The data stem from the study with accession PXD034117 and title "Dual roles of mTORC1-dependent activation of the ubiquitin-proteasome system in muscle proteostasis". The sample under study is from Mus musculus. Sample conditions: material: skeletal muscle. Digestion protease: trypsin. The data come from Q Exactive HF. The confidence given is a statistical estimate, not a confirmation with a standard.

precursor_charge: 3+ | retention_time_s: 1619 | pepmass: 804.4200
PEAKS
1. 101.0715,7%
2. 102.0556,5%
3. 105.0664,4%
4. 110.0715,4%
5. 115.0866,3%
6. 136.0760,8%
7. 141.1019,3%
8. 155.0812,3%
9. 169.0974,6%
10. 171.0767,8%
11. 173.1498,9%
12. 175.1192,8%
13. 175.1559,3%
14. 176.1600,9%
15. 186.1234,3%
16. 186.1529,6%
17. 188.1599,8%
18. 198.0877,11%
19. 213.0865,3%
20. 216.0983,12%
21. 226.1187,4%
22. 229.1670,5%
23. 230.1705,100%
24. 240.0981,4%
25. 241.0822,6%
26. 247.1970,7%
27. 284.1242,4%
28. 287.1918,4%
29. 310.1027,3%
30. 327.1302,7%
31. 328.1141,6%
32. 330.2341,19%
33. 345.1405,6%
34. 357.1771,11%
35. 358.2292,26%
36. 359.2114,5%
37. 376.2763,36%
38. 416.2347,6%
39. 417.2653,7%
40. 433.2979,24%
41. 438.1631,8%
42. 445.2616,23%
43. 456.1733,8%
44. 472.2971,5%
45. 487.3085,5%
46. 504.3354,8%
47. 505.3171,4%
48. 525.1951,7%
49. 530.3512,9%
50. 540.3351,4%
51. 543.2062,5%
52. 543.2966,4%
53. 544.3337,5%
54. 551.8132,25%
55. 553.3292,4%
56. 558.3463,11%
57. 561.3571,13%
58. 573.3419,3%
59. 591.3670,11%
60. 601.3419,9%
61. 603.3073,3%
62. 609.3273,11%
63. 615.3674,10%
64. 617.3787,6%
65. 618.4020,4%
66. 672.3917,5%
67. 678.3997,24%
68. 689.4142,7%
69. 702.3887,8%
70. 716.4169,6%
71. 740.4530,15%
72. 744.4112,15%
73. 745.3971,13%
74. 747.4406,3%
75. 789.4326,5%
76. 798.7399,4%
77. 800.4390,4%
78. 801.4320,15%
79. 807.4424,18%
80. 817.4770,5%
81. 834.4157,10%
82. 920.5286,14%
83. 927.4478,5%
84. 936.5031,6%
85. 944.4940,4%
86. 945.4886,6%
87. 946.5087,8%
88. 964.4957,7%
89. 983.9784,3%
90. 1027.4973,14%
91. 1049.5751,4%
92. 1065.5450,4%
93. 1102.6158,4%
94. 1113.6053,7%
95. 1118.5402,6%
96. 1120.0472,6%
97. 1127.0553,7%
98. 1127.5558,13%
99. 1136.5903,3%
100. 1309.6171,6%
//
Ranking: {"[TMT6plex]-QSLGEGYTEDREQQQGK[TMT6plex]": "very likely"}
PTMs: a TMT 6/10/11-plex tag on the N-terminus and a TMT 6/10/11-plex tag on K17 | Formula: C95[13C]8H165N27[15N]2O37 | Calculated monoisotopic mass: 2410.2130 Da | Error: +10.4 ppm | Share of listed intensity explained: 53% | Backbone bonds with an ion: 16 of 16
What each peak is: 101.0715 imm(Q), 102.0556 imm(E), 136.0760 imm(Y), 230.1705 whole tag, 330.2341 a1, 357.1771 int(LGEG), 358.2292 b1, 376.2763 y1, 417.2653 a2, 433.2979 y2, 445.2616 b2, 530.3512 a3, 540.3351 b3-H2O, 543.2966 y7-NH3++, 544.3337 y3-NH3, 551.8132 y7++, 558.3463 b3, 561.3571 y3, 609.3273 y8++, 615.3674 b4, 672.3917 y4-NH3, 689.4142 y4, 716.4169 a5, 744.4112 b5, 798.7399 p-NH3+++, 801.4320 b6, 817.4770 y5, 834.4157 y12++, 927.4478 y14++, 936.5031 a7, 946.5087 y6, 964.4957 b7, 1027.4973 y16++, 1065.5450 b8, 1102.6158 y7, 1309.6171 b10